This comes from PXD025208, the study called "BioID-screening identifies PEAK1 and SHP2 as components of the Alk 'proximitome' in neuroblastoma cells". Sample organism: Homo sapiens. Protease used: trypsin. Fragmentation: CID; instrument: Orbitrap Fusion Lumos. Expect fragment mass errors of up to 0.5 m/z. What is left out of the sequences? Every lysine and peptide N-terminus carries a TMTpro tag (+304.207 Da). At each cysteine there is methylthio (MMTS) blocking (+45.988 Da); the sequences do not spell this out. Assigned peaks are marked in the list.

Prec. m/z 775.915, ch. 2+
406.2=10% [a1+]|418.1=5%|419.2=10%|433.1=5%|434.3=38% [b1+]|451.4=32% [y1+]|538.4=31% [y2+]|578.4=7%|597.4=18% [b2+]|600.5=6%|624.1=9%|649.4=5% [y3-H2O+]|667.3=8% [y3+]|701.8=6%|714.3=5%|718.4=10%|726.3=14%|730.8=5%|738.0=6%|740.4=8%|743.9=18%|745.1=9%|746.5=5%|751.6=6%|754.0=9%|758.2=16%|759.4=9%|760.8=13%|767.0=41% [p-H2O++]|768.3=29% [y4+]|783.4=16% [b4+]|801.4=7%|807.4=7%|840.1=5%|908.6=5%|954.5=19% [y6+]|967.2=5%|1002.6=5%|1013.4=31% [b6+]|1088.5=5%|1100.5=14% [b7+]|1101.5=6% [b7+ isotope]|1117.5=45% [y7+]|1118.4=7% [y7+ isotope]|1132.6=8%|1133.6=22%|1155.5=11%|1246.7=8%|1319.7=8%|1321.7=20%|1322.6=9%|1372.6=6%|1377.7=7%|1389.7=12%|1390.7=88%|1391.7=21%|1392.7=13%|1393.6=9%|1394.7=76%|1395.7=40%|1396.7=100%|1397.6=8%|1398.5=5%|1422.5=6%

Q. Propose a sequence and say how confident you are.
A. EYGETESK
Confidence: high, 99%

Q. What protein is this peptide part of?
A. Supervillin (SVIL, O95425), residues 946 to 953.

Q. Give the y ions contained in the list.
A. y1, y2, y3, y4, y6 and y7.

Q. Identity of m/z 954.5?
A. The annotation at m/z 954.5 is y6+, which stands for the last 6 residues (GETESK), charge 1+.